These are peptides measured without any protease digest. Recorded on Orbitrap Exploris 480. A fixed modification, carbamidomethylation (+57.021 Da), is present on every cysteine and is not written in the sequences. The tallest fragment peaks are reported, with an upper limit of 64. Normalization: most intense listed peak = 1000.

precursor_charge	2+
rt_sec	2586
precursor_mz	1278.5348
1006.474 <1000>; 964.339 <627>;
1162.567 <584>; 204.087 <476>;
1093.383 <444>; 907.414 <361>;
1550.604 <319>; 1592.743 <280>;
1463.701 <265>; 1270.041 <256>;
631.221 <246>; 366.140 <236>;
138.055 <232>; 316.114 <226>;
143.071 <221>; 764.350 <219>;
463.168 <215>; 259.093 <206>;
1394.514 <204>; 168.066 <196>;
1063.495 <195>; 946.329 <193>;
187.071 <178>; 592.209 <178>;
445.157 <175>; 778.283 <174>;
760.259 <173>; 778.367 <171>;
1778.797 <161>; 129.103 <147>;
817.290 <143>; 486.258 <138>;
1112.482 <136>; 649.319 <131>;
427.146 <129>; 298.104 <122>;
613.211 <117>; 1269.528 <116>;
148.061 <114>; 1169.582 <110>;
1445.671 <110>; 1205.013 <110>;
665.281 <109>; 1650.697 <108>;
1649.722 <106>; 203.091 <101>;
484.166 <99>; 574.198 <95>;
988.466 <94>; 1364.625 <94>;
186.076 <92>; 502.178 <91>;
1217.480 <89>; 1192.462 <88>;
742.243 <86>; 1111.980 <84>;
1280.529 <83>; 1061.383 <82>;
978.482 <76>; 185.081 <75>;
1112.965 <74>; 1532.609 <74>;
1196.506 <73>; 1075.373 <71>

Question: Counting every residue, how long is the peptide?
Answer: The peptide is 23 residues long.

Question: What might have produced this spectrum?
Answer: LEKDYEEVGVDSVEGEGEEEGEE (high, 99%)

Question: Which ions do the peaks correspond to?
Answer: 1006.474 b8 | 964.339 y9 | 1162.567 b10 | 1093.383 y10 | 907.414 b7 | 1550.604 y15 | 1592.743 b14 | 1463.701 b13 | 1270.041 p-NH3^2+ | 316.114 y3-H2O | 463.168 y4 | 259.093 y2-H2O | 1394.514 y13 | 1063.495 b9 | 946.329 y9-H2O | 187.071 int. EG | 592.209 y5 | 445.157 y4-H2O | 778.283 y7 | 760.259 y7-H2O | 778.367 b6 | 1778.797 b16 | 486.258 b4 | 1112.482 b20^2+ iso1 | 649.319 b5 | 1269.528 p-H2O^2+ | 148.061 y1 | 1445.671 b13-H2O | 1205.013 b22^2+ | 574.198 y5-H2O | 988.466 b8-H2O | 1364.625 b12 | 1192.462 y11 | 1111.980 b20^2+ | 978.482 a8 | 1532.609 y15-H2O | 1196.506 b22-NH3^2+ | 1075.373 y10-H2O

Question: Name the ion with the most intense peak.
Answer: The ion observed at m/z 1006.474 is b8. It represents the first 8 residues (LEKDYEEV), charge 1+.

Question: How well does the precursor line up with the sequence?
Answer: Calc. m/z 1278.5352, error -0.3 ppm.

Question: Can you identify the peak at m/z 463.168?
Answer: The peak at m/z 463.168 is y4: the last 4 residues (EGEE), charge 1+.

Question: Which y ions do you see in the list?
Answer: y1, y4, y5, y7, y9, y10, y11, y13 and y15.